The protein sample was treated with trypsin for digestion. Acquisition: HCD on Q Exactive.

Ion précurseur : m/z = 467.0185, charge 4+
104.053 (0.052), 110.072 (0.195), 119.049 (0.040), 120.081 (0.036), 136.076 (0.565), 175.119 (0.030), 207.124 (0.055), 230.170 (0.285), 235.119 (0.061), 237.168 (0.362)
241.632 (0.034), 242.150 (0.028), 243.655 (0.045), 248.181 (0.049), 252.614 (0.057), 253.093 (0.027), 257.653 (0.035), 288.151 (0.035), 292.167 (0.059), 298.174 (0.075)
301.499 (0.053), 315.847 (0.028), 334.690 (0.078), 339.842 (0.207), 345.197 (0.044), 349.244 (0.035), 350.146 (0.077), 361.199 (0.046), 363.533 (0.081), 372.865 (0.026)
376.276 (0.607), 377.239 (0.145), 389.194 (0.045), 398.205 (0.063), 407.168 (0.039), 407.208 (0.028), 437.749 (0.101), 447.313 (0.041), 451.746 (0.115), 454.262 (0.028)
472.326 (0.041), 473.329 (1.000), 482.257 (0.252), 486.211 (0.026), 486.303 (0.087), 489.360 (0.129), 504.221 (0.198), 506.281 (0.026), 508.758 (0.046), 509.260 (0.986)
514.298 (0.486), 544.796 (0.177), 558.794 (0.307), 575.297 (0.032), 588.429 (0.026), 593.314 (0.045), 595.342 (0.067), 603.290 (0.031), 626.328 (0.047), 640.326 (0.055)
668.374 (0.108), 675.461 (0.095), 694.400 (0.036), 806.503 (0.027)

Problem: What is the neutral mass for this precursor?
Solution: 1864.045 Da, where the mass equals 4 times (m/z − 1.00728).

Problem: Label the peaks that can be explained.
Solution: 376.276 (y1), 473.329 (y2), 237.168 (y2++), 377.239 (b1), 514.298 (b2), 257.653 (b2++), 668.374 (b4), 334.690 (b4++), 451.746 (b6++), 301.499 (b6+++), 509.260 (b7++), 339.842 (b7+++), 558.794 (b8++), 372.865 (b8+++), 640.326 (b9++), 349.244 (a1), 486.303 (a2), 207.124 (internal HP-CO), 235.119 (internal HP), 253.093 (internal HD), 350.146 (internal PHD), 389.194 (internal HPGP), 407.168 (internal GPHD), 504.221 (internal PGPHD), 603.290 (internal PGPHDV), 110.072 (immonium H), 120.081 (immonium F), 136.076 (immonium Y), 230.170 (intact tag)

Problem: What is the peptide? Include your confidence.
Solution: (+229.16)-FHPGPHDVYLPK(+229.16) - 0.99